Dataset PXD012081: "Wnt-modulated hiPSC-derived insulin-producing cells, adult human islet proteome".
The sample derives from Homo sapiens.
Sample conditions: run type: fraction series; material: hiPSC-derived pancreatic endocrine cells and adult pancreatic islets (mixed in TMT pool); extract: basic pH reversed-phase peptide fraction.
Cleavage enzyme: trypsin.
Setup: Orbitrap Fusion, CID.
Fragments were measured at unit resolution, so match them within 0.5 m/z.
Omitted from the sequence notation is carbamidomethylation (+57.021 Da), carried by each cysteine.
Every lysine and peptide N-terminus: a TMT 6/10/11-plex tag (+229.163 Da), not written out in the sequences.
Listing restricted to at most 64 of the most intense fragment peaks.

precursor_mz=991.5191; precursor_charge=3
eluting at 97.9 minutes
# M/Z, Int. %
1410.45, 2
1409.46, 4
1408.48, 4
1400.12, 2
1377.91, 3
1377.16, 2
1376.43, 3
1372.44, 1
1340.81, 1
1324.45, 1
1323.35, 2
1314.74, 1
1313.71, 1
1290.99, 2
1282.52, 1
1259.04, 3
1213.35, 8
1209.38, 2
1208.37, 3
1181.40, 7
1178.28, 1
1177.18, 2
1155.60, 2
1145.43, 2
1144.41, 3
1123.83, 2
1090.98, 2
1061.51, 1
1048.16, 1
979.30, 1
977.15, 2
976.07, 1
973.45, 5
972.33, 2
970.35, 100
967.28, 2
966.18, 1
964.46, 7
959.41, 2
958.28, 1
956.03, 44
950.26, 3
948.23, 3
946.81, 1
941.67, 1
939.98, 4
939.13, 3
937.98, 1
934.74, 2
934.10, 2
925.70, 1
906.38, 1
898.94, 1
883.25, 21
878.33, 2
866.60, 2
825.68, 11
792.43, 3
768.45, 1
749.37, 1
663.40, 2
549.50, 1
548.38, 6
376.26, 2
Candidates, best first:
* VQYEEVAEKDDLM(+15.99)GVEDTAK [0.99]
Modifications: oxidation on M13 | Molecular formula: C120[13C]12H213N26[15N]3O45S | Calculated monoisotopic mass: 2971.5305 Da | Mass error: +1.7 ppm | Matched intensity: 17% | Bond coverage: 6 of 19 | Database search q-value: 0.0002 | Protein: Vacuolar protein sorting-associated protein 52 homolog (VPS52, Q8N1B4) | Taxon: Homo sapiens | Measured neutral mass: 2971.535 Da
Interpreted peaks: [(883.25, "b(11)^2"), (825.68, "b(10)^2"), (948.23, "y(7)"), (939.13, "b(12)^2"), (792.43, "y(5)"), (1208.37, "y(9)"), (959.41, "b(6)-H2O"), (1323.35, "y(10)"), (977.15, "b(6)"), (1209.38, "y(9) 13C"), (1324.45, "y(10) 13C")]